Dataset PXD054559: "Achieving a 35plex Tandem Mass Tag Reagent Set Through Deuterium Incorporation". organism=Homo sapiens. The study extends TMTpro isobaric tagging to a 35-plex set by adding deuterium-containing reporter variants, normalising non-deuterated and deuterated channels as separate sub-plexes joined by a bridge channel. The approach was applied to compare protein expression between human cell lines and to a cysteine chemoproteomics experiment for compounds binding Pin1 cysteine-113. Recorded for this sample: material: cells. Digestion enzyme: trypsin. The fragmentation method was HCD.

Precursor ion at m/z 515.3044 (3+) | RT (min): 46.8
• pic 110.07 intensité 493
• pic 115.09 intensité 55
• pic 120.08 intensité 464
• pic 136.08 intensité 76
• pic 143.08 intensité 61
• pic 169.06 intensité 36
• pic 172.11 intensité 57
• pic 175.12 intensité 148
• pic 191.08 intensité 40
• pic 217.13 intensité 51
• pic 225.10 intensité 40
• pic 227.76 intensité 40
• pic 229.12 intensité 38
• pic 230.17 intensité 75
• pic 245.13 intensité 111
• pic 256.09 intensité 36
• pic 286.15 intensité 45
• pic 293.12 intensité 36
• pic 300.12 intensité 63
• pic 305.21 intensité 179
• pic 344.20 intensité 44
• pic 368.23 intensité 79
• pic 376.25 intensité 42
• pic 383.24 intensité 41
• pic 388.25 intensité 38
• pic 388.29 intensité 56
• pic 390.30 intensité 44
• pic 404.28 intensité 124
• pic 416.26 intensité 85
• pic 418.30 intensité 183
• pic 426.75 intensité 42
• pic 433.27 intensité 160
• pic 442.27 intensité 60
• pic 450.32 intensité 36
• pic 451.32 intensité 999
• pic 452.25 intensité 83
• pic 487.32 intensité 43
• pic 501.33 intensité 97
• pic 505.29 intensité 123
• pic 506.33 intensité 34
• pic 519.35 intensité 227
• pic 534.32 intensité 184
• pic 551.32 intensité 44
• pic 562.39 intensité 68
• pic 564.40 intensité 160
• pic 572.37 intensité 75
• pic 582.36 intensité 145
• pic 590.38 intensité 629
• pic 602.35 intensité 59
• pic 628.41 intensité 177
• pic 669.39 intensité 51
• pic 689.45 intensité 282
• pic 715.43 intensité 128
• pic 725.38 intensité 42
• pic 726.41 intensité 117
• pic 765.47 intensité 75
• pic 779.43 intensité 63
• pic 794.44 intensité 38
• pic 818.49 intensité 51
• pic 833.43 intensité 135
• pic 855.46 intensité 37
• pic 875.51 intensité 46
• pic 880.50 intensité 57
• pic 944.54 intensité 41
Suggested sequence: (+304.21)-LTAVEGSMK(+304.21) (very strong, 99%)
PTMs: a TMTpro tag on the N-terminus and a TMTpro tag on K9
Calculated monoisotopic mass: 1542.8937 Da
Mass error: -1.5 ppm
Share of listed intensity explained: 43%
Cleavages seen: 8 of 8
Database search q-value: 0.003
Precursor neutral mass: 1542.891 Da
Order not fixed by the main ion series: none
Labelled peaks:
451.32	y1
590.38	b3
689.45	b4
519.35	b2
418.30	b1
305.21	intact tag
582.36	y2
726.41	y4
501.33	b2-H2O
572.37	b3-H2O
669.39	y3
818.49	b5
875.51	b6
390.30	a1
944.54	b7-H2O
229.12	internal-VE
855.46	y5